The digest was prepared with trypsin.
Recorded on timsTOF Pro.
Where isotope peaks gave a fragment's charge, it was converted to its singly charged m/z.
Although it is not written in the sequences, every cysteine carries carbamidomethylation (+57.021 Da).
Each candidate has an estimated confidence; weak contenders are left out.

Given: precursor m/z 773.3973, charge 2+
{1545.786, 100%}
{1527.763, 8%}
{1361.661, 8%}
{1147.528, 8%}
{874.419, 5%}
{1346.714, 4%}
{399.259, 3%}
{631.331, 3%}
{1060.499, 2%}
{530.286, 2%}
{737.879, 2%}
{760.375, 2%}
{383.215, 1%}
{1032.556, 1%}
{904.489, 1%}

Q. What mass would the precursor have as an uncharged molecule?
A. The expression (m/z − 1.00728) × 2 evaluates to 1544.780 Da.

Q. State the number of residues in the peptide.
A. Length: 12 residues.

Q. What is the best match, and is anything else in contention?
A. ALK[hydroxyisobutyryl]SWNETFHAR [0.90]

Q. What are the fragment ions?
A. 383.215 [y3], 530.286 [y4], 631.331 [y5], 760.375 [y6], 874.419 [y7], 1060.499 [y8], 1147.528 [y9], 1361.661 [y10], 737.879 [y11(2+)], 399.259 [b3], 1545.786 [precursor]